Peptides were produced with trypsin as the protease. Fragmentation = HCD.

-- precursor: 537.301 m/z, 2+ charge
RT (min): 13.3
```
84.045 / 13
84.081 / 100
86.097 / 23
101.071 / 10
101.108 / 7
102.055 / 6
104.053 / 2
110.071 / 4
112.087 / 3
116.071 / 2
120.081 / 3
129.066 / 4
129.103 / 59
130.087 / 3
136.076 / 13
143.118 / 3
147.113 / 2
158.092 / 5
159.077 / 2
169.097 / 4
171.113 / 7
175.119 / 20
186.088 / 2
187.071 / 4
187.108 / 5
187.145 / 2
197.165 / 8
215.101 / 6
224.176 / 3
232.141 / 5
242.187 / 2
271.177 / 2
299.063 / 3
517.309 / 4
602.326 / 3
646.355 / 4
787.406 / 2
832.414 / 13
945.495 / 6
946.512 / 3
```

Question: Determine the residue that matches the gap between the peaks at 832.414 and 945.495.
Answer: The distance between the peaks is 113.081, which fits the residue mass of leucine or isoleucine (L/I), 113.084.

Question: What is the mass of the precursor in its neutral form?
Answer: Neutral mass: 1072.587 Da; formula: (m/z − 1.00728) × 2.

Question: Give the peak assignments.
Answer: {"175.119": "y1 +R", "517.309": "y5", "646.355": "y6 +E", "832.414": "y8 +GE", "945.495": "y9 +L", "242.187": "b2 +KL", "158.092": "y1-NH3", "271.177": "y2-NH3", "224.176": "b2-H2O", "101.108": "a1", "84.045": "imm. E-H2O", "84.081": "imm. K-NH3", "86.097": "imm. L/I", "102.055": "imm. E", "112.087": "imm. R-NH3"}

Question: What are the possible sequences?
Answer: KLGEEGATLR (confidence 99%)

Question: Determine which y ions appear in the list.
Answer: y1, y5, y6, y8 and y9.

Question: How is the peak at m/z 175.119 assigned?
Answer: The peak at m/z 175.119 is assigned to y1, which represents the last residue (R), charge 1+.

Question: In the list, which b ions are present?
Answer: b2.